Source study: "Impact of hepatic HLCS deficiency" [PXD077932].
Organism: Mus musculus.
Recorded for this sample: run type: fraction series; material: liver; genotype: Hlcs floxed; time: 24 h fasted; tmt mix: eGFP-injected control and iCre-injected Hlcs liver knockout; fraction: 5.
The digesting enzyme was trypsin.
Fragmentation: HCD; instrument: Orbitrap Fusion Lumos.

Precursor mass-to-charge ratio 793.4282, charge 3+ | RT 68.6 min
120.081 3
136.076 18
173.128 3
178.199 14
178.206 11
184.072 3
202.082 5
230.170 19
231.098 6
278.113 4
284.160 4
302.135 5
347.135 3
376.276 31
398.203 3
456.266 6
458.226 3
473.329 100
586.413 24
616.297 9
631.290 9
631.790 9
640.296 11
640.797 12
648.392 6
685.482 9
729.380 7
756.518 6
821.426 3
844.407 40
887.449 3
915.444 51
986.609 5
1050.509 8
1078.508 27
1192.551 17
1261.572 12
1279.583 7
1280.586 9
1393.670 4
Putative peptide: [+229.1629]-PEC[+57.0215]LDAYNSLTEAVLPK[+229.1629] [near certain, 99%]
PTMs: a TMT 6/10/11-plex tag on the N-terminus, carbamidomethylation on C3 and a TMT 6/10/11-plex tag on K17 | Chemical formula: C100[13C]8H174N22[15N]2O33S | Monoisotopic mass: 2377.2605 Da | Precursor error: +1.0 ppm | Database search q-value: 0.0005 | From protein: Protein NipSnap homolog 1 (Nipsnap1, O55125) | Location: 81-97 | Species: Mus musculus | Observed mass: 2377.263 Da | Residues the ladder does not order: P1-E2, T11-E12
Interpreted peaks: imm(Y) at 136.076, NS-H2O internal at 184.072, NS internal at 202.082, intact tag at 230.170, TE internal at 231.098, YN internal at 278.113, TEA internal at 302.135, y1 at 376.276, b2 at 456.266, y2 at 473.329, y3 at 586.413, b3 at 616.297, y4 at 685.482, b4 at 729.380, y5 at 756.518, b5 at 844.407, a6 at 887.449, b6 at 915.444, y7 at 986.609, a7 at 1050.509, b7 at 1078.508, b8 at 1192.551, b9-H2O at 1261.572, b9 at 1279.583, b9 isotope at 1280.586